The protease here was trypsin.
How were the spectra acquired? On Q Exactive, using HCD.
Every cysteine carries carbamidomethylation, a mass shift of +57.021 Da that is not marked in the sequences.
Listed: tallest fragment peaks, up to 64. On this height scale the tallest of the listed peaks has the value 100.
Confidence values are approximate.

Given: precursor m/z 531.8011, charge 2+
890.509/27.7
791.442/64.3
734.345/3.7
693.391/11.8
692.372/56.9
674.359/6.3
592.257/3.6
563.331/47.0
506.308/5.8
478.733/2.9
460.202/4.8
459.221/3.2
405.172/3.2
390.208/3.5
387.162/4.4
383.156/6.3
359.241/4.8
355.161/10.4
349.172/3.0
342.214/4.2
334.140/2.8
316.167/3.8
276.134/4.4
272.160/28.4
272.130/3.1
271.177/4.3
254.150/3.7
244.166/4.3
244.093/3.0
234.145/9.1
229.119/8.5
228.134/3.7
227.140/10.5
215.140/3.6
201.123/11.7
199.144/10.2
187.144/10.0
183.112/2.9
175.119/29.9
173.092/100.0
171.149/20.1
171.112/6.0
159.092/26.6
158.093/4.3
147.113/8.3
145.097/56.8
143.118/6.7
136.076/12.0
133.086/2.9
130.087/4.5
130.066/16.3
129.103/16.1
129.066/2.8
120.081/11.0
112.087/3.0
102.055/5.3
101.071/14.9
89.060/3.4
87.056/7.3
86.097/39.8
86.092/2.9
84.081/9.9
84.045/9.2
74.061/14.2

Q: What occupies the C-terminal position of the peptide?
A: Arginine [R].

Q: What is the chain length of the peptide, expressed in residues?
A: Number of residues: 10.

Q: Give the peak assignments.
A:
175.119 → y1+
359.241 → y3+
506.308 → y4+
563.331 → y5+
692.372 → y6+
791.442 → y7+
890.509 → y8+
173.092 → b2+
272.160 → b3+
158.093 → y1-NH3+
271.177 → y2-NH3+
342.214 → y3-NH3+
674.359 → y6-H2O+
254.150 → b3-H2O+
74.061 → a1+
145.097 → a2+
244.166 → a3+
143.118 → int(AV-CO)
171.112 → int(AV)
171.149 → int(VV-CO)
199.144 → int(VV)
201.123 → int(VE-CO)
229.119 → int(VE)
276.134 → int(GFA)
334.140 → int(EGF)
84.045 → Imm-E-H2O
86.097 → Imm-L/I
102.055 → Imm-E
112.087 → Imm-R-NH3
120.081 → Imm-F

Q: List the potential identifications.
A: TAVVEGFALR (secure)

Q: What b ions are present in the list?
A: b2 and b3.

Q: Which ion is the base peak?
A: m/z 173.092 is identified as b2+, representing the first 2 residues (TA), charge 1+.

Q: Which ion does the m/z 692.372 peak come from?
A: Assignment for m/z 692.372: y6+, i.e. the last 6 residues (EGFALR), charge 1+.